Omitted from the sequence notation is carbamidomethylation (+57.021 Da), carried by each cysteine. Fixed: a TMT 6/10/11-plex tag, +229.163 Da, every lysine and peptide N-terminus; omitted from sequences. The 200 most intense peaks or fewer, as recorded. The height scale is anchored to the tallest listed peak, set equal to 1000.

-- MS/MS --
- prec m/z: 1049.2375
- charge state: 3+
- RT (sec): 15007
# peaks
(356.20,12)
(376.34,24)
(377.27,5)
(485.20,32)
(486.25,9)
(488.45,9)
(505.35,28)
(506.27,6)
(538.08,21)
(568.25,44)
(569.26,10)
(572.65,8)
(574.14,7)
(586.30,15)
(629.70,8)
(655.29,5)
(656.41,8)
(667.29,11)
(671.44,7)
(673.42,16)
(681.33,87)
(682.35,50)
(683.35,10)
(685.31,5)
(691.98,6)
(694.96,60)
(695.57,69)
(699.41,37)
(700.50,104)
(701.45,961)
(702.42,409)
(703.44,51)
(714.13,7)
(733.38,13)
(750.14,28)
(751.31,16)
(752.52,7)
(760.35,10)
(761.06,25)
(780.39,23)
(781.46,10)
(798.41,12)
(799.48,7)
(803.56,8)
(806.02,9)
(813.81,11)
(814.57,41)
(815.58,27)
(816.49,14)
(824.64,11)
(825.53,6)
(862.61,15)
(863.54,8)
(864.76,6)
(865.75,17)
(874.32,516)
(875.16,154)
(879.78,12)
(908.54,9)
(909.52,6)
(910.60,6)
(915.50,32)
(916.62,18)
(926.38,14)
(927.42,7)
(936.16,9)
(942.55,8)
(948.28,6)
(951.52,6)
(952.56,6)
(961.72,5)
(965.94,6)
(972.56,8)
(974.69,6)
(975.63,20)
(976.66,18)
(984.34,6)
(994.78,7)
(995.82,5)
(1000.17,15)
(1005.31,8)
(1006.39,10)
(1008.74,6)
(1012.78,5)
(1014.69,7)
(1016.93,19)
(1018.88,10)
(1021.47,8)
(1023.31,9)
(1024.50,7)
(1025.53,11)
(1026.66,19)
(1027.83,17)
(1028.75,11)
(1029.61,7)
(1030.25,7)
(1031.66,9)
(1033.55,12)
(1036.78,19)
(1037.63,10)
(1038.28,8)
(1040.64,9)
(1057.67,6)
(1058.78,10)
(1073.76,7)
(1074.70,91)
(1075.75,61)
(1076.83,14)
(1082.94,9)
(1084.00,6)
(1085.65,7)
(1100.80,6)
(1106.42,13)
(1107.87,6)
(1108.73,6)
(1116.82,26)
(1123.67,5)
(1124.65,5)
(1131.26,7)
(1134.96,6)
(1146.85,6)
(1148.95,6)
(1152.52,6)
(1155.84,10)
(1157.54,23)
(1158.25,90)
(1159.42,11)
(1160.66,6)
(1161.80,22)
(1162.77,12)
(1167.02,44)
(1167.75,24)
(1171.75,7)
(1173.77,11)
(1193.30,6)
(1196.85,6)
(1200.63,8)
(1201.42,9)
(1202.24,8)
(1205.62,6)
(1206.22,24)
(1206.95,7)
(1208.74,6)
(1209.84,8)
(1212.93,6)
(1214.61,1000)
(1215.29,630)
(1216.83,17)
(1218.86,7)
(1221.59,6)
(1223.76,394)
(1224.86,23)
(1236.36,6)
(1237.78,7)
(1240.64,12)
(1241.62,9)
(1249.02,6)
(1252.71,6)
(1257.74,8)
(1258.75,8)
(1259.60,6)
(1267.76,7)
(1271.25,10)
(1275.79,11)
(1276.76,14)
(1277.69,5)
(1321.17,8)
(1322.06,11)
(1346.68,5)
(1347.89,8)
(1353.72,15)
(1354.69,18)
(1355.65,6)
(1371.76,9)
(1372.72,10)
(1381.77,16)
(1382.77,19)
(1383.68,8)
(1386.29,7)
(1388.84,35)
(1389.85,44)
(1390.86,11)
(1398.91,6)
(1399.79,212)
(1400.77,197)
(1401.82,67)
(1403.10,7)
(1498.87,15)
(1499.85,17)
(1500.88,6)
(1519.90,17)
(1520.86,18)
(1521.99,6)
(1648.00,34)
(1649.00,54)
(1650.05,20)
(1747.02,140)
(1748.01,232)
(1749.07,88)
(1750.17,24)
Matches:
1) VFSAVELVSNIMQVPEEETIPVEK: very high
Modified residues: only the fixed ones | Chemical formula: C136[13C]8H235N29[15N]2O44S | Calculated monoisotopic mass: 3144.7034 Da | Matched intensity: 51% | Bond coverage: 10 of 23 | Protein: Dipeptidase 1 (Dpep1, P31430) | Organism: Rattus norvegicus
Labelled peaks: y1 at 376.34 | y2 at 505.35 | y4 at 701.45 | y5 at 814.57 | y6 at 915.50 | y10 at 1399.79 | y10++ at 700.50 | y11++ at 750.14 | b8 at 1074.70 | b9 at 1161.80 | b11 at 1388.84 | b13 at 1648.00 | b14 at 1747.02 | b14++ at 874.32 | b19-H2O++ at 1157.54 | b20-H2O++ at 1214.61 | y1 M+1 at 377.27 | y2 M+1 at 506.27 | y4 M+1 at 702.42 | y6 M+1 at 916.62 | b8 M+1 at 1075.75 | b9 M+1 at 1162.77 | y10 M+1 at 1400.77

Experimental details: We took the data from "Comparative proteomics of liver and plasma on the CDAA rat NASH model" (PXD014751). Taxonomy: Rattus norvegicus. Sample details: strain: Han Wistar (RjHan:WI); time: 12 weeks on diet; diet: CDAA and CSAA animals mixed in one TMT plex. Proteolysis was carried out with trypsin. Mass spectrometer: Orbitrap Fusion Lumos. Fragmentation method: CID. Low-resolution MS/MS; allow 0.5 m/z on fragment masses.